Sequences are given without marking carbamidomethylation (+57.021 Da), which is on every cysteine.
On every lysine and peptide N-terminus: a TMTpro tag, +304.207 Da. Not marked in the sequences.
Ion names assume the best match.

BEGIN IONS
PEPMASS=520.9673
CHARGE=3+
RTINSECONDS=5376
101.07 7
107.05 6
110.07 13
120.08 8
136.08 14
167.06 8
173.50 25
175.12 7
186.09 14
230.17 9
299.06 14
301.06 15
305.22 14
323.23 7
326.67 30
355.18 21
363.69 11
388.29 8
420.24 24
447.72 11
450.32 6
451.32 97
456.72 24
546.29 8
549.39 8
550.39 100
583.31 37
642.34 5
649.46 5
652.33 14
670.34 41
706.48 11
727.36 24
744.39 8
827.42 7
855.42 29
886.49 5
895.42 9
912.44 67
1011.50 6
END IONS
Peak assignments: 451.32 = y1 +K, 550.39 = y2 +V, 649.46 = y3 +V, 706.48 = y4 +G, 420.24 = b1 +D, 583.31 = b2 +Y, 670.34 = b3 +S, 727.36 = b4 +G, 855.42 = b5 +Q, 912.44 = b6 +G, 1011.50 = b7 +V, 652.33 = b3-H2O, 895.42 = b6-NH3, 642.34 = a3, 827.42 = a5, 186.09 = int GQ, 101.07 = immonium Q, 136.08 = immonium Y, 305.22 = cleaved tag
Ranking:
1. DYSGQGVVK - 0.99
Molecular formula: C57[13C]14H115N13[15N]4O21
Monoisotopic mass: 1559.8805 Da
Precursor error: -0.2 ppm
Matched intensity: 68%
Bonds covered: 8 of 8
From protein: WD repeat-containing protein 1 (Wdr1, O88342)
Residues: 397-405
Organism: Mus musculus
Precursor neutral mass: 1559.880 Da

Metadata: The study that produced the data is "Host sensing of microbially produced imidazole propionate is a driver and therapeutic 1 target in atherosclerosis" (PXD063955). The sample comes from Mus musculus. Proteolytic enzyme: trypsin. Instrument: Orbitrap Fusion, HCD.